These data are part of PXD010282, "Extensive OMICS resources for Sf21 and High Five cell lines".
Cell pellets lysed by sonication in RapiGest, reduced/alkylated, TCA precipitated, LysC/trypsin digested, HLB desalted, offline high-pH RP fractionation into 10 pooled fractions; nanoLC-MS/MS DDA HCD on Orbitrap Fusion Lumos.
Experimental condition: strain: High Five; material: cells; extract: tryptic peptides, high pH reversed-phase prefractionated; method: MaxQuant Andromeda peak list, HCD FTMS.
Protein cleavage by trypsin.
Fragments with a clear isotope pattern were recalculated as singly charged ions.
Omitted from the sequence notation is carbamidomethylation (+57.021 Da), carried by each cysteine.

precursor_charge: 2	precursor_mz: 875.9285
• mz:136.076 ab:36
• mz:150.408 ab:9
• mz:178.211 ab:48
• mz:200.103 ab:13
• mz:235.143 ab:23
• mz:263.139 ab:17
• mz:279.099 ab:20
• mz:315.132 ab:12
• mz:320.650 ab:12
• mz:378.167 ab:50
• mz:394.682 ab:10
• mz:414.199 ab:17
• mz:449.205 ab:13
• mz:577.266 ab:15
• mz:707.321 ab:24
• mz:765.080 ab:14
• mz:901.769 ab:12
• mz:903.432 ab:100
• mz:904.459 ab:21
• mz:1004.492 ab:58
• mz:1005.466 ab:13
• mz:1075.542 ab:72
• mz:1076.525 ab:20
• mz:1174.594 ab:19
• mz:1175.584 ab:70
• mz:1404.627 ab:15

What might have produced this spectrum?
VYDAQVATPVSQESEK
Confidence: 0.99

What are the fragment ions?
m/z 707.321: y(6)
m/z 903.432: y(8)
m/z 1004.492: y(9)
m/z 1075.542: y(10)
m/z 1174.594: y(11)
m/z 263.139: b(2)
m/z 378.167: b(3)
m/z 449.205: b(4)
m/z 577.266: b(5)
m/z 235.143: a(2)
m/z 200.103: AQ internal
m/z 279.099: YD internal
m/z 315.132: DAQ internal
m/z 414.199: DAQV internal
m/z 136.076: Y immonium

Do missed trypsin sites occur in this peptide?
Count: 0.

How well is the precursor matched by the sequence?
Calculated m/z 875.9283 implies an error of +0.2 ppm.